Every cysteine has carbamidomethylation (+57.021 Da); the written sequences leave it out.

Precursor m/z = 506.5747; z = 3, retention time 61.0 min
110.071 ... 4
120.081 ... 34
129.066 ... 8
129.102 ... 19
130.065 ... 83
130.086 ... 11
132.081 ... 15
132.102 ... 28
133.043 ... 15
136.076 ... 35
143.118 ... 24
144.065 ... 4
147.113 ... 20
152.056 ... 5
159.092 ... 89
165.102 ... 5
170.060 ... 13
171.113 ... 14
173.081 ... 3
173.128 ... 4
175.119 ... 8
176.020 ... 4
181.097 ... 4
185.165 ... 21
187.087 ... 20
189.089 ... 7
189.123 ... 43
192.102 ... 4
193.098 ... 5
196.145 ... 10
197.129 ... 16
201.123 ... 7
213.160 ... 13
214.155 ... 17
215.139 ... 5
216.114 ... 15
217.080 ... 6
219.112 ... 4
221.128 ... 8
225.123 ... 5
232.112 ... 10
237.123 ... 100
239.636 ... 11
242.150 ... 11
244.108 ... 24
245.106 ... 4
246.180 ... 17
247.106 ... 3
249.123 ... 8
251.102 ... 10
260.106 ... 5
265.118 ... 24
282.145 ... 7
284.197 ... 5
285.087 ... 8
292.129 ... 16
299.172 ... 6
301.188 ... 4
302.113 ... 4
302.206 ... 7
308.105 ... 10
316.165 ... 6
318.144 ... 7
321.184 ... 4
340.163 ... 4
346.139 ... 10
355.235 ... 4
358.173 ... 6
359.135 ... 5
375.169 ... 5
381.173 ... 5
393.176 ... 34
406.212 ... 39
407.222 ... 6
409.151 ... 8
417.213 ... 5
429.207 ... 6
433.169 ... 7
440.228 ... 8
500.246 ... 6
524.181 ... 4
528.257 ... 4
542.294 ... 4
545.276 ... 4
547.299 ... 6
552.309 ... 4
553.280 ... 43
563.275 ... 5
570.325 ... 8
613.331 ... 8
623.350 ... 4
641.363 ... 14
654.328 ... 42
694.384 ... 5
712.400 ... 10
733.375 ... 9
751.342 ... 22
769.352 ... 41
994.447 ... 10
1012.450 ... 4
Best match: TYQIGWDTFCVK
Estimated confidence: confident
Mods: only the fixed ones
Chemical formula: C70H100N16O20S
Theoretical neutral mass: 1516.7021 Da
Mass error: +0.1 ppm
Bonds covered: 10 of 11
Protein's organism: Homo sapiens
Order not shown by the fragments: T1-Y2
Fragment annotation:
| m/z | ion |
|---|---|
| 147.113 | y1 |
| 246.180 | y2 |
| 406.212 | y3 |
| 553.280 | y4 |
| 654.328 | y5 |
| 769.352 | y6 |
| 1012.450 | y8 |
| 265.118 | b2 |
| 393.176 | b3 |
| 563.275 | b5 |
| 129.102 | y1-H2O |
| 130.086 | y1-NH3 |
| 751.342 | y6-H2O |
| 994.447 | y8-H2O |
| 247.106 | b2-H2O |
| 375.169 | b3-H2O |
| 545.276 | b5-H2O |
| 237.123 | a2 |
| 143.118 | int(IG-CO) |
| 171.113 | int(IG) |
| 189.089 | int(DT-CO) |
| 214.155 | int(QI-CO) |
| 216.114 | int(GW-CO) |
| 217.080 | int(DT) |
| 221.128 | int(TF-CO) |
| 232.112 | int(CV-CO) |
| 242.150 | int(QI) |
| 244.108 | int(GW) |
| 249.123 | int(TF) |
| 260.106 | int(CV) |
| 292.129 | int(YQ) |
| 299.172 | int(QIG) |
| 302.113 | int(WD) |
| 308.105 | int(FC) |
| 359.135 | int(GWD) |
| 409.151 | int(TFC) |
| 524.181 | int(DTFC) |
| 120.081 | F immonium |
| 133.043 | C(cam) immonium |
| 136.076 | Y immonium |
| 159.092 | W immonium |
Probably co-isolated: LVAASQAALGL, charge 2, m/z 507.30; its peaks: y1 132.102, y2 189.123, b2 213.160, b3 284.197, y3 302.206, b4 355.235, b6 570.325, b7 641.363, b8 712.400

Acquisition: Sample from Homo sapiens. Sample details: material: dermis (de-epithelialized skin); extract: 0.5 M sodium chloride (loosely bound ECM fraction). The peptides result from digestion with trypsin. The measurements were made on Q Exactive.